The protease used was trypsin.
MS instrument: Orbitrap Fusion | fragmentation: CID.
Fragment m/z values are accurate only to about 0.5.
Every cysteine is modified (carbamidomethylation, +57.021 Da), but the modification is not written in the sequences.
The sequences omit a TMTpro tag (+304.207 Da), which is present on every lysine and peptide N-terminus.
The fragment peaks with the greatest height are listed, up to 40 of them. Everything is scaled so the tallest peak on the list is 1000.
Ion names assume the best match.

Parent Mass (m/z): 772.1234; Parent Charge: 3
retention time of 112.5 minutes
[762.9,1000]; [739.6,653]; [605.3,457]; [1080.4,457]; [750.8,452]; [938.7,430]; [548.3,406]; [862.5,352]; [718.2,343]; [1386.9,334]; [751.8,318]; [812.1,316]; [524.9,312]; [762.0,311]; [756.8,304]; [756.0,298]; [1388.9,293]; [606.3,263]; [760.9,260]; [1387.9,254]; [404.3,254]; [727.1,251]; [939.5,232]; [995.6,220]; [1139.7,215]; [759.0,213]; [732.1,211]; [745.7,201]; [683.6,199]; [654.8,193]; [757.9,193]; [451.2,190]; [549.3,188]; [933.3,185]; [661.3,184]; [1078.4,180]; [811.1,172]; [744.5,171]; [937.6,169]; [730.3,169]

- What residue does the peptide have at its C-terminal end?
  Lysine, written K.

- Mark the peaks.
  451.2 -> y1, 524.9 -> b4²⁺, 654.8 -> b6²⁺, 683.6 -> b7²⁺, 718.2 -> b8-H2O²⁺, 727.1 -> b8²⁺, 862.5 -> y6

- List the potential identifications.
  KVPDFLGSPGAEGK [98%]

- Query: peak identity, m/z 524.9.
  The identity of the m/z 524.9 peak is b4²⁺: the first 4 residues (KVPD), charge 2+.

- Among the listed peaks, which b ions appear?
  b4, b6, b7 and b8.